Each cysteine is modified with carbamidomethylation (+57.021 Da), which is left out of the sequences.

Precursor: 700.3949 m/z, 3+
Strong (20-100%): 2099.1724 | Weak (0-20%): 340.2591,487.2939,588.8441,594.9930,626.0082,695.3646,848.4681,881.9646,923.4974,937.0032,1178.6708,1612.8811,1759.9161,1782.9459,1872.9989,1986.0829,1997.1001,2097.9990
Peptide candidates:
1) LLLM(ox)PLK(hib)HQPDFIYLR | 0.35
Identified fragments:
b3: 340.2591
b4: 487.2939
b9++: 588.8441
y7: 923.4974
y14++: 937.0032
y12: 1612.8811
y13: 1759.9161
y14: 1872.9989
y15: 1986.0829
prec: 2099.1724

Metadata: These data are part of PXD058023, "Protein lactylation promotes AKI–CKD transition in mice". The specimen is from Mus musculus. Digested with trypsin. Data were collected on timsTOF Pro. Multiply charged fragments may be listed at their singly charged m/z, since the data were charge-deconvoluted.